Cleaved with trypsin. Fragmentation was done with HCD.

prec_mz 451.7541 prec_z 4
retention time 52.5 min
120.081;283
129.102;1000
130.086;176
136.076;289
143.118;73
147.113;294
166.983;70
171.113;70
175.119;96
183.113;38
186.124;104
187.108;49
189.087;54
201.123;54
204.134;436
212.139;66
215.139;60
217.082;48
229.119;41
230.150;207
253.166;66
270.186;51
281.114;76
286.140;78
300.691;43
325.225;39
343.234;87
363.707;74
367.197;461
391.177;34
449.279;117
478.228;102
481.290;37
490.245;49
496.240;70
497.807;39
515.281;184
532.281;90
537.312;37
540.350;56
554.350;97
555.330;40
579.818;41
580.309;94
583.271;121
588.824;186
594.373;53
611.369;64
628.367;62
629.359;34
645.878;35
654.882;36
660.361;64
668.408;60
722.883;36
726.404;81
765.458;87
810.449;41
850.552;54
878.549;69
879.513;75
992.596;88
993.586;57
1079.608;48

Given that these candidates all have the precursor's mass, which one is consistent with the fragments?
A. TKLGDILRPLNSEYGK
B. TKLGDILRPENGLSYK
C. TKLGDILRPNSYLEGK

Choose A, TKLGDILRPLNSEYGK. The counts of b and y ions that match are 16 for A, 9 for B and 10 for C.

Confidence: 0.99
Marked peaks: {"y_1": 147.113, "y_2": 204.134, "y_3": 367.197, "y_4": 496.240, "y_5": 583.271, "y_9++": 532.281, "y_10++": 588.824, "b_2": 230.150, "b_3": 343.234, "b_5": 515.281, "b_6": 628.367, "b_8++": 449.279, "b_9++": 497.807, "b_10++": 554.350, "b_11++": 611.369, "b_12++": 654.882, "y_1-H2O": 129.102, "y_1-NH3": 130.086, "y_2-H2O": 186.124, "y_2-NH3": 187.108, "y_4-H2O": 478.228, "y_10-H2O++": 579.818, "y_10-NH3++": 580.309, "b_2-H2O": 212.139, "b_3-H2O": 325.225, "b_12-H2O++": 645.878, "LG-CO internal": 143.118, "LG internal": 171.113, "SE-CO internal": 189.087, "DI-CO internal": 201.123, "SE internal": 217.082, "DI internal": 229.119, "LGD internal": 286.140, "RPLN internal": 481.290, "imm Y": 136.076}